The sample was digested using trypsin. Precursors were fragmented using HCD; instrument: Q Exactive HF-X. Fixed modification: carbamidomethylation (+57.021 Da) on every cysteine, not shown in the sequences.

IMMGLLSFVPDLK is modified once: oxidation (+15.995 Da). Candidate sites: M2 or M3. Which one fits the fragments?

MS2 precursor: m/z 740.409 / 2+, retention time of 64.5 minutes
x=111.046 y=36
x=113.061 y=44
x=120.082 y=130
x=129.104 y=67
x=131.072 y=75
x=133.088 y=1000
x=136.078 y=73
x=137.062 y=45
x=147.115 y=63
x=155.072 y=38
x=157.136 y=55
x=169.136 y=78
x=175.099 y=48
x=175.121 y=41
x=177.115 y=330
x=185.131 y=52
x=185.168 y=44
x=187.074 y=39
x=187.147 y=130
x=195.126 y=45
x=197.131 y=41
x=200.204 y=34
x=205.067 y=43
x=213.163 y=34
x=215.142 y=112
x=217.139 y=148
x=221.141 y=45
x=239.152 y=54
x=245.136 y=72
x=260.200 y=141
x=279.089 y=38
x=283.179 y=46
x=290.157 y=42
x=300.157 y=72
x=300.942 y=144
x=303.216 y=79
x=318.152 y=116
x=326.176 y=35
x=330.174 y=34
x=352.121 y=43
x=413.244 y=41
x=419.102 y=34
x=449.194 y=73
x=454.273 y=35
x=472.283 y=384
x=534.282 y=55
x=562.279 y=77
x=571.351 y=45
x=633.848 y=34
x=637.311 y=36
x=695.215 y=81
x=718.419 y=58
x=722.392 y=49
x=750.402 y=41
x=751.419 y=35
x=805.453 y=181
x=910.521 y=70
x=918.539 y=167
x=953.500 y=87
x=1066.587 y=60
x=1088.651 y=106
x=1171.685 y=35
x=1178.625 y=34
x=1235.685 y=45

b2 at 245.136 and y11 at 1235.685 will fit M3 but will not fit M2. IMM(ox)GLLSFVPDLK, modified at M3.

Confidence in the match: very strong
Peak annotations: 120.082 [Imm-F]; 129.104 [y1-H2O]; 147.115 [y1]; 217.139 [a2]; 245.136 [b2]; 260.200 [y2]; 318.152 [int M(ox)GL]; 326.176 [int PDL]; 449.194 [b4]; 454.273 [y4-H2O]; 472.283 [y4]; 534.282 [a5]; 562.279 [b5]; 571.351 [y5]; 718.419 [y6]; 805.453 [y7]; 918.539 [y8]; 1088.651 [y10]; 1171.685 [y11-CH4SO]; 1235.685 [y11]